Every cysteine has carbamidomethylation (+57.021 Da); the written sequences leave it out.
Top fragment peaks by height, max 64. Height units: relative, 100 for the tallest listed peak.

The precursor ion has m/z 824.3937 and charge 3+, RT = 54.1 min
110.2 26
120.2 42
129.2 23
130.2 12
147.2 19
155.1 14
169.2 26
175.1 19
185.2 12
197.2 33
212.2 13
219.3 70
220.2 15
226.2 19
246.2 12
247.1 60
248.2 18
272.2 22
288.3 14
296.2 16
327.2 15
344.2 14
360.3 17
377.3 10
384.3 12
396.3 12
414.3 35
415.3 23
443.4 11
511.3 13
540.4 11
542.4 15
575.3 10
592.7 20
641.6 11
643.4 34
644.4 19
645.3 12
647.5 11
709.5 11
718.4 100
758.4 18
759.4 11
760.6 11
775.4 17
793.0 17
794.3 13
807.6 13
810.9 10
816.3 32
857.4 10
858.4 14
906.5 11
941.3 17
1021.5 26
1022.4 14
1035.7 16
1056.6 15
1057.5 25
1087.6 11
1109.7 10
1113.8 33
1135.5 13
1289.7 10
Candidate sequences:
#1 FVIACGSRPYHPNDVDFSHPR | 99%
Elemental formula: C110H159N33O31S
Theoretical neutral mass: 2470.1600 Da
Cleavages seen: 7 of 20
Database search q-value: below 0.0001
Order not fixed by the main ion series: F1-V2, A4-D14, F17-H19
Labelled peaks:
110.2 26 immonium H
120.2 42 immonium F
129.2 23 ?
130.2 12 ?
147.2 19 ?
155.1 14 ?
169.2 26 ?
175.1 19 y1
185.2 12 ?
197.2 33 ?
212.2 13 ?
219.3 70 a2
220.2 15 ?
226.2 19 ?
246.2 12 ?
247.1 60 b2
248.2 18 ?
272.2 22 y2
288.3 14 ?
296.2 16 ?
327.2 15 ?
344.2 14 ?
360.3 17 b3
377.3 10 ?
384.3 12 ?
396.3 12 ?
414.3 35 ?
415.3 23 ?
443.4 11 ?
511.3 13 ?
540.4 11 ?
542.4 15 ?
575.3 10 ?
592.7 20 ?
641.6 11 ?
643.4 34 y5
644.4 19 ?
645.3 12 ?
647.5 11 ?
709.5 11 ?
718.4 100 ?
758.4 18 y6
759.4 11 y6 isotope
760.6 11 ?
775.4 17 ?
793.0 17 ?
794.3 13 ?
807.6 13 ?
810.9 10 ?
816.3 32 ?
857.4 10 y7
858.4 14 ?
906.5 11 ?
941.3 17 ?
1021.5 26 ?
1022.4 14 ?
1035.7 16 ?
1056.6 15 y18^2
1057.5 25 ?
1087.6 11 ?
1109.7 10 ?
1113.8 33 ?
1135.5 13 ?
1289.7 10 ?

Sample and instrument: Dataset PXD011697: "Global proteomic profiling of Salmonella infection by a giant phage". The sample was sourced from Salmonella phage SPN3US. Experimental condition: material: cells; medium: M9CA medium with glucose. Protease used: trypsin. Instrument used: Orbitrap Fusion Lumos. MS2 resolution: low (0.5 m/z tolerance).